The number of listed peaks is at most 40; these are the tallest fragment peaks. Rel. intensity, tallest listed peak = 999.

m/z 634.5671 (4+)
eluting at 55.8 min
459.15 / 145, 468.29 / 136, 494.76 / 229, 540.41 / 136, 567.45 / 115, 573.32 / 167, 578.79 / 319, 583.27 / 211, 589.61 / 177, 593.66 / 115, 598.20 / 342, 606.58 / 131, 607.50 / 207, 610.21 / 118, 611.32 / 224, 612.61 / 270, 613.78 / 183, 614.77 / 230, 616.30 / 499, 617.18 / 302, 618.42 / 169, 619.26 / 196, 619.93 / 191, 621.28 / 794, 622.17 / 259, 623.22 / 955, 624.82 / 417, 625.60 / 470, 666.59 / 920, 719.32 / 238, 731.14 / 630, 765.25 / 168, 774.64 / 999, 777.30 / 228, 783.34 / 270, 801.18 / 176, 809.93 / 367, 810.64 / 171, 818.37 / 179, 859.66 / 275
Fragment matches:
mz,ion
573.32,y5
666.59,y13++
731.14,y14++ +E
774.64,y15++ +S
809.93,y16++ +A
859.66,y17++ +V
719.32,b8
818.37,b9 +V
468.29,y9++ or y4-H2O
801.18,b17++ or y16-H2O++
Candidate sequences:
- TSSSAEGVVVASESPVIAPHGSSHSR: 0.90
Mods: none
Elemental formula: C105H171N33O40
Calculated mass: 2534.2361 Da
Bond coverage: 7 of 25
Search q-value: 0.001
Protein: Phosphate system positive regulatory protein PHO4 (PHO4, P07270)
Taxon: Saccharomyces cerevisiae
Observed mass: 2534.239 Da
Order not shown by the fragments: T1-V8, S14-G21, S22-R26

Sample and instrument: Species sampled: Saccharomyces cerevisiae. The sample: run type: fraction series; material: mother cells; time: one synchronized cell cycle from virgin G1 cells; fraction: 12. Proteolysis: trypsin. The spectra were recorded on LTQ Orbitrap. Low-resolution MS/MS; allow 0.5 m/z on fragment masses.